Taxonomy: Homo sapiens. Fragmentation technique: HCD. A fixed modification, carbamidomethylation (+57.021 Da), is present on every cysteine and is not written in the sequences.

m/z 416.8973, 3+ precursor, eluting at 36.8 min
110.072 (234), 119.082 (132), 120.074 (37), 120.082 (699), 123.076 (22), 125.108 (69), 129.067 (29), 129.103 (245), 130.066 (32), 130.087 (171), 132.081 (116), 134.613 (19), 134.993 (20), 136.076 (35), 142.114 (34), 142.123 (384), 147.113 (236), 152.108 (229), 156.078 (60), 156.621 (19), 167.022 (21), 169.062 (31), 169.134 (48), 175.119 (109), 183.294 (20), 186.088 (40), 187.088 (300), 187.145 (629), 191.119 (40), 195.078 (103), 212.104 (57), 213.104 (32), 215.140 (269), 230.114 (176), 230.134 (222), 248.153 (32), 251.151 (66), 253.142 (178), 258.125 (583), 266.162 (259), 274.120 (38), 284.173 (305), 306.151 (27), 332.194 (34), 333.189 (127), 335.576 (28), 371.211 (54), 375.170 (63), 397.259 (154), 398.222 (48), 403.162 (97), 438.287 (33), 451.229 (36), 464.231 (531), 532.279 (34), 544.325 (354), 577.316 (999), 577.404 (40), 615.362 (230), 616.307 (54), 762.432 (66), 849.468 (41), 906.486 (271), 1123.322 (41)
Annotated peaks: 147.113 y1, 284.173 y2, 397.259 y3, 544.325 y4, 615.362 y5, 762.432 y6, 849.468 y7, 906.486 y8, 215.140 b2, 129.103 y1-H2O, 130.087 y1-NH3, 266.162 y2-H2O, 616.307 b6-H2O, 187.145 a2, 398.222 int. FIH, 110.072 H immonium, 120.082 F immonium
ID: LTQGSFAFIHK
Assignment confidence: 99%
Modified residues: none; Elemental formula: C59H89N15O15; Theoretical neutral mass: 1247.6663 Da; Share of listed intensity explained: 44%; Backbone bonds with an ion: 9 of 10